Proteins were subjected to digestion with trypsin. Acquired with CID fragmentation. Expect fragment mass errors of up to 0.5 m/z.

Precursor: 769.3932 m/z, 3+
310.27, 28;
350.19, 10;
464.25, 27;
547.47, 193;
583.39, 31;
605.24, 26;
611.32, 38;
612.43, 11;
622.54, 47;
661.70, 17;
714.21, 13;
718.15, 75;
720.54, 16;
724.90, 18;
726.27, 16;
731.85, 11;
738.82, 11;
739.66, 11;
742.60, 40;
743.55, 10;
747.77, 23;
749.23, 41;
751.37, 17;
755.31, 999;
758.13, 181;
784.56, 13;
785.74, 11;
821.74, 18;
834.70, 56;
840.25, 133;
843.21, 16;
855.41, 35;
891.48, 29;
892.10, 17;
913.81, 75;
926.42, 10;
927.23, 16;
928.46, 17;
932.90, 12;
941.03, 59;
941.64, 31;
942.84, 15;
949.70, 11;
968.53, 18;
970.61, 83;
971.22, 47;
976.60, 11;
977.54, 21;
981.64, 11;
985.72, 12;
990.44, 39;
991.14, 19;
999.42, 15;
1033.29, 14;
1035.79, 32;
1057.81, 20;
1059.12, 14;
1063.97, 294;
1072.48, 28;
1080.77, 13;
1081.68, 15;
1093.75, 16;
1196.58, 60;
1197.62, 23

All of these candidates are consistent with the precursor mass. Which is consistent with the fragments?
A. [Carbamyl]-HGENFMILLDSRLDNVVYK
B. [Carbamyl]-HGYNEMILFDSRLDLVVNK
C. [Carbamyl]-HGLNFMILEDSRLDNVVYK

Final answer: A, [Carbamyl]-HGENFMILLDSRLDNVVYK.

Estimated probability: 0.85
Fragment annotation: y18++ = 1063.97 | y9++ = 547.47 | y14++ = 840.25 | y16++ = 970.61 | y12++ = 718.15 | y15++ = 913.81 | b10-NH3 = 1196.58 | y5 = 622.54 | b5-NH3 = 611.32 | b7-NH3 = 855.41 | y2 = 310.27 | b4-NH3 = 464.25 | b10-NH3 isotope = 1197.62 | b5-NH3 isotope = 612.43